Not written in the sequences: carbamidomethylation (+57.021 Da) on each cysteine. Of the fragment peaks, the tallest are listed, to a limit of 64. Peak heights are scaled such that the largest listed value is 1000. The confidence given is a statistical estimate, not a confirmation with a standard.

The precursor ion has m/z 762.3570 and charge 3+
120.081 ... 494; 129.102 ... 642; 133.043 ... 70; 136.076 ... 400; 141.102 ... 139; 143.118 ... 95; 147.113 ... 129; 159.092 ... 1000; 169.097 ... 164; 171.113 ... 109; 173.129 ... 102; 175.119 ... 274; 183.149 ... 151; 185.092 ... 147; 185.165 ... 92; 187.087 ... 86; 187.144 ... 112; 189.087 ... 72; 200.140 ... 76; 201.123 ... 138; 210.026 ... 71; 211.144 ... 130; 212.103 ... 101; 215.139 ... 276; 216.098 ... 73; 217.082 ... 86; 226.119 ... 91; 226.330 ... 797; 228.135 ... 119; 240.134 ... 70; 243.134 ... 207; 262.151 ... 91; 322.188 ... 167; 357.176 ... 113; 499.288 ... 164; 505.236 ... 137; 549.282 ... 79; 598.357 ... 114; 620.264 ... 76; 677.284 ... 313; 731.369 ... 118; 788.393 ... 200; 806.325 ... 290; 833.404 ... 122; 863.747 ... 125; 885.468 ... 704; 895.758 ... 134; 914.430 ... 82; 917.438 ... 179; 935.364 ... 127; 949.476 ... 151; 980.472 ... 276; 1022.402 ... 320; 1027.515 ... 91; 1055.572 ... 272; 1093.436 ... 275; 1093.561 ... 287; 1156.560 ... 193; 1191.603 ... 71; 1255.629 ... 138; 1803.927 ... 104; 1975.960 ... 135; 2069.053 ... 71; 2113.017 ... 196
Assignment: EALKEFDFLVASEEGDNESR
ID confidence: firm, 98%
Mods: none
Monoisotopic mass: 2284.0495 Da
Precursor error: -0.2 ppm
Matched intensity: 26%
Bond coverage: 12 of 19
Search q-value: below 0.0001
Interpreted peaks: 120.081: imm. F, 175.119: y1, 262.151: y2, 505.236: y4, 620.264: y5, 677.284: y6, 731.369: b13-H2O(2+), 806.325: y7, 833.404: b7, 935.364: y8, 980.472: b8, 1022.402: y9, 1093.436: y10, 1093.561: b9

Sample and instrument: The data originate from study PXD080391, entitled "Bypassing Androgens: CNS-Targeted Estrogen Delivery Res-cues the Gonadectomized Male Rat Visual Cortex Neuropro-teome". Species: Rattus norvegicus. Conditions of this sample: strain: Brown Norway; material: visual cortex; treatment: orchiectomy. The proteins had been digested by trypsin. Measurements were performed with Orbitrap Exploris 480 as the instrument.